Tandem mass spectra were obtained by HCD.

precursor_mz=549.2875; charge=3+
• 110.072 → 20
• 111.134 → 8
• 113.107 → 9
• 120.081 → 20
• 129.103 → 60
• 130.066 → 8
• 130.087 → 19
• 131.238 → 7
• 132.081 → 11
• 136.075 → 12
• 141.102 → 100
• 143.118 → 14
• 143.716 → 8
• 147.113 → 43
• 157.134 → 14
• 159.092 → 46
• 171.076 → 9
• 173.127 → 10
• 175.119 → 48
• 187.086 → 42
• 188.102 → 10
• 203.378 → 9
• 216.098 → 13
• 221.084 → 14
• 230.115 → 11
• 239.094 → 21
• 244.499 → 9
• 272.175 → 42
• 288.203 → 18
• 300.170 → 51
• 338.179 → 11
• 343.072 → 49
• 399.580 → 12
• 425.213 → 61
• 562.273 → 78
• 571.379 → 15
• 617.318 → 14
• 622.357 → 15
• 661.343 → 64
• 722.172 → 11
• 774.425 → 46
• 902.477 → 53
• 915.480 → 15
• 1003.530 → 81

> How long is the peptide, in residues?
The peptide is 14 residues long.

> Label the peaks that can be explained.
175.119 y(1) +R
338.179 y(2) +Y
425.213 y(3) +S
562.273 y(4) +H
661.343 y(5) +V
774.425 y(6) +L
902.477 y(8) +GA
1003.530 y(9) +T
300.170 b(2) +IW
272.175 a(2)
188.102 int(NT-CO)
216.098 int(NT)
230.115 int(TQ)
110.072 Imm-H
136.075 Imm-Y
159.092 Imm-W

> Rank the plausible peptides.
IWNTQTGALVHSYR
Probability correct: 0.99

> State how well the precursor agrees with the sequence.
The m/z calculates to 549.2864, so the error is +2.1 ppm.